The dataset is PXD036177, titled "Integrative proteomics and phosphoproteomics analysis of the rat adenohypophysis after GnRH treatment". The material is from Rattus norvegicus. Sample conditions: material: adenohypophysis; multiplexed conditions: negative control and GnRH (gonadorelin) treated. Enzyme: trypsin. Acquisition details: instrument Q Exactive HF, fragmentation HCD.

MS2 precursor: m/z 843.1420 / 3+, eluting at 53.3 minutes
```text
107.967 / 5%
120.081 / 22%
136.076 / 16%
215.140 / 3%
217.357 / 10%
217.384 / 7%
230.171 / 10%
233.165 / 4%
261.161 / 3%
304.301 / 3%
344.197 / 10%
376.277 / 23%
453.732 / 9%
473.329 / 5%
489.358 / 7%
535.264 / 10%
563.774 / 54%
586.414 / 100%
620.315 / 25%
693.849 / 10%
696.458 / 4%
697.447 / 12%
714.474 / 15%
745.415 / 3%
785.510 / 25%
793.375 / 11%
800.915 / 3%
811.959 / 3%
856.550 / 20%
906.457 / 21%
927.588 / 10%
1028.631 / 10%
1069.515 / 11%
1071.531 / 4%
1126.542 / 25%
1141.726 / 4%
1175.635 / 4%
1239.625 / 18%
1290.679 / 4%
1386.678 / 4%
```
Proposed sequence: (+229.16)-M(+15.99)GGSSGALYGLFLTAAAQPLK(+229.16) - 99%
Elemental formula: C109[13C]8H189N25[15N]2O32S; Monoisotopic mass: 2526.3922 Da; Bond coverage: 14 of 20; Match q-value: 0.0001; Protein match: Triokinase/FMN cyclase (Tkfc, Q4KLZ6); Protein positions: 443-463; Taxon: Rattus norvegicus
Interpreted peaks: 120.081 -> imm F, 136.076 -> imm Y, 215.140 -> internal LT, 230.171 -> whole tag, 233.165 -> internal LF-CO, 261.161 -> internal LF, 376.277 -> y1, 489.358 -> y2, 586.414 -> y3, 696.458 -> y4-H2O, 697.447 -> y4-NH3, 714.474 -> y4, 785.510 -> y5, 793.375 -> b7, 856.550 -> y6, 906.457 -> b8, 927.588 -> y7, 1028.631 -> y8, 1069.515 -> b9, 1126.542 -> b10, 1141.726 -> y9, 1175.635 -> b11-CH4SO, 1239.625 -> b11